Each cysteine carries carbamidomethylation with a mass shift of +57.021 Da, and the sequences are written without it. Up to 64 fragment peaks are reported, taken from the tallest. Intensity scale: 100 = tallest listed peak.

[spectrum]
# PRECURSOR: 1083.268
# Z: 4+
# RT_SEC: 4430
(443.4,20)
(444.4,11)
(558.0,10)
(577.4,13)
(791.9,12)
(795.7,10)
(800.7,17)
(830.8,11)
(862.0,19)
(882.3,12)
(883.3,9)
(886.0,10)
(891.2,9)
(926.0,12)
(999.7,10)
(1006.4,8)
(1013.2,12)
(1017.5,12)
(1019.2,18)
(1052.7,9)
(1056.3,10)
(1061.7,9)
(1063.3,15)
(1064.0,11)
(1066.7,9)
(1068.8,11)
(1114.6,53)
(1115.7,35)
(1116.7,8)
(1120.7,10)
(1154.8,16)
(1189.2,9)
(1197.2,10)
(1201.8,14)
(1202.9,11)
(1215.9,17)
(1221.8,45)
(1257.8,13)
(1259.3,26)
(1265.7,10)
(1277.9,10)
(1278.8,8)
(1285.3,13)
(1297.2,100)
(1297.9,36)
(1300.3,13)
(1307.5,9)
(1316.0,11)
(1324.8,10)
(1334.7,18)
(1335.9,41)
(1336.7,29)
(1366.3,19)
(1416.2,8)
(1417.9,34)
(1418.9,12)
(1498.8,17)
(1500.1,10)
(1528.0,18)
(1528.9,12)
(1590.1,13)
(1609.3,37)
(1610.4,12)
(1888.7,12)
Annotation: y10 1114.6, b26++ 1335.9, y10 isotope 1115.7, y4 443.4, y23++ 1366.3, y12 1334.7, b28++ 1498.8, b17++ 800.7, b21++ 1063.3, b25++ 1300.3, b13++ 577.4, b18++ 882.3, y33++ 1888.7, y9 1017.5, y11 1277.9, y10++ 558.0, y11 isotope 1278.8
Peptide: AAR[+14.0157]GGGAAEAAQQPSYVYSCDPYTLAYYGYPYNALIGPNR
Match probability: 0.90
Not ruled out: n/a
Modified residues: methylation on R3
Molecular formula: C195H281N51O60S
Calculated monoisotopic mass: 4329.0226 Da
Share of listed intensity explained: 30%
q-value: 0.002

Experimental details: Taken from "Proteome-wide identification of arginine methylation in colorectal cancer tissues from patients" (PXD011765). Sample origin: Homo sapiens. Experimental condition: material: colon tumour tissue, pooled from 10 patients; clinical group: colorectal cancer stage II and III. Enzyme used for proteolysis: trypsin. MS2 spectra: CID, acquired on LTQ Orbitrap Velos. Fragment tolerance: 0.5 m/z.